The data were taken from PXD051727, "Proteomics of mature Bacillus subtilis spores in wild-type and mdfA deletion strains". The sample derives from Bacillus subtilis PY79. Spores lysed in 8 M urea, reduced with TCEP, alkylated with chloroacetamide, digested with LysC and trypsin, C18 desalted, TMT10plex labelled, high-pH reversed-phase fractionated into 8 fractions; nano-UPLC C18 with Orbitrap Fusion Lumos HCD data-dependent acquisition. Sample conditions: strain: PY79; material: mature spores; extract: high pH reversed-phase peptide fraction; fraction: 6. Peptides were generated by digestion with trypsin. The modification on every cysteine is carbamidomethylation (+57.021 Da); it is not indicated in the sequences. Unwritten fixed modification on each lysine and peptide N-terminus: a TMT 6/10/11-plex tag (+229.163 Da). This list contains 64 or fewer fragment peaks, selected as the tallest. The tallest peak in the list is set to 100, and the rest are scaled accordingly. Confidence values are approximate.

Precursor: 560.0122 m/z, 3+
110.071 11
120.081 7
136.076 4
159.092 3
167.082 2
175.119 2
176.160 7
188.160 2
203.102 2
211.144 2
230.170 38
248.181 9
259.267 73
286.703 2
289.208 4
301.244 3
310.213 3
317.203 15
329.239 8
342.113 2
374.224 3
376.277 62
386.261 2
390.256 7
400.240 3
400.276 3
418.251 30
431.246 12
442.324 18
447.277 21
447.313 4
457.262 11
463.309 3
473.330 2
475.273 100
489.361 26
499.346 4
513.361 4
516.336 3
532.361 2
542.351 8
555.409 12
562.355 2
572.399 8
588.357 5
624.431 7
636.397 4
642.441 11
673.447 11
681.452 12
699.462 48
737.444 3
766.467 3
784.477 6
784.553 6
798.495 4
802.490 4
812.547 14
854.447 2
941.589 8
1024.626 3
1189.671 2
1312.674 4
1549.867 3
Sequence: VLISGIETM[+15.9949]IK
Est. probability: 99%
Formula: C70[13C]8H138N14[15N]2O21S; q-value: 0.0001; Source protein: Immunity protein WapI (wapI, Q07836); Taxon: Bacillus subtilis; Residues whose order the peaks leave open: none
Ions assigned:
* 230.170 = tag ion
* 301.244 = a1
* 329.239 = b1
* 376.277 = y1
* 442.324 = b2
* 489.361 = y2
* 555.409 = b3
* 572.399 = y3-CH4SO
* 624.431 = b4-H2O
* 636.397 = y3
* 642.441 = b4
* 673.447 = y4-CH4SO
* 681.452 = b5-H2O
* 699.462 = b5
* 737.444 = y4
* 784.553 = a6
* 802.490 = y5-CH4SO
* 812.547 = b6
* 941.589 = b7
* 1024.626 = b8-H2O
* 1189.671 = b9